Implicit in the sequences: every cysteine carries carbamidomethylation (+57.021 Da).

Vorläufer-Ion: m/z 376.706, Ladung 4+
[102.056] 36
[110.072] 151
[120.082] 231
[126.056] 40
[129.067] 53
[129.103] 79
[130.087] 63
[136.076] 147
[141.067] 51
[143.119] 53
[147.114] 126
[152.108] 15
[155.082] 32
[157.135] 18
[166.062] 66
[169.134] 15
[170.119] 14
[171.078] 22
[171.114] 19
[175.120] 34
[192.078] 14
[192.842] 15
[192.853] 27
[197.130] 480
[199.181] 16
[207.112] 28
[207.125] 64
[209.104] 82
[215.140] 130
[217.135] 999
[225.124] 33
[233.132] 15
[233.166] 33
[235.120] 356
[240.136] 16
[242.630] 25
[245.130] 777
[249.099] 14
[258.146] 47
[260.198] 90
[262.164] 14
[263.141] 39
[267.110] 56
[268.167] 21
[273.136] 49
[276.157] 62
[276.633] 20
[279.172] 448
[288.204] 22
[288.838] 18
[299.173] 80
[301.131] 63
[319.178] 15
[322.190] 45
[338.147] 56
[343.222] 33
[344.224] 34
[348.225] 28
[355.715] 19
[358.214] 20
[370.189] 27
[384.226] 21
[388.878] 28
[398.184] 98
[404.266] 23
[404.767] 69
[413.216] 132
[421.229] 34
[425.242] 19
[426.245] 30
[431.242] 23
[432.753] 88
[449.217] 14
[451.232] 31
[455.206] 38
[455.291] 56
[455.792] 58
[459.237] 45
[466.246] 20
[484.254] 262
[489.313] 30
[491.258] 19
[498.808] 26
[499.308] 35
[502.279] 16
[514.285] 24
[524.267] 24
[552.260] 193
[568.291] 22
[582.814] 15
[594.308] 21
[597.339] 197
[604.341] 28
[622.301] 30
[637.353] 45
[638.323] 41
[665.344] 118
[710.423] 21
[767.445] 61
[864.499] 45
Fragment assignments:
102.056,a1
110.072,Imm-H
129.103,y1-H2O
130.087,y1-NH3
136.076,Imm-Y
147.114,y1
207.112,y3 2+
215.140,a2
225.124,b2-H2O
242.630,y4 2+
258.146,y2-H2O
268.167,internal PGL
276.157,y2
288.838,y8 3+
299.173,y5 2+
322.190,internal LAH
338.147,internal AHQ[Deamidated]
355.715,y6 2+
384.226,y7 2+
388.878,y10 3+
398.184,internal PHY
413.216,y3
421.229,y11 3+
432.753,y8 2+
451.232,internal LAHQ[Deamidated]
455.206,internal HYPG
459.237,b4-H2O
466.246,y4-H2O
484.254,y4
514.285,y9 2+
552.260,internal PHYPG
582.814,y10 2+
597.339,y5
622.301,b5-H2O
665.344,internal PHYPGL
710.423,y6
767.445,y7
864.499,y8
Proposed peptide: ELPHYPGLLAHQ[Deamidated]K
Conf.: very strong, 99%
Could also be: -
Elemental formula: C70H106N18O19
Calculated mass: 1502.7882 Da
Matched intensity: 34%
Protein match: Mucin-7 (MUC7, Q8TAX7)
Protein positions: 44-56
Organism: Homo sapiens
Observed mass: 1502.795 Da

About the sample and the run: The analysed material came from Homo sapiens. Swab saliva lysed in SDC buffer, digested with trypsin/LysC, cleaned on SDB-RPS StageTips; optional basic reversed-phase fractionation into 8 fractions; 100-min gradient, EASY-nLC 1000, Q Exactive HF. Experimental condition: material: saliva; clinical group: healthy. Fragmentation method: HCD.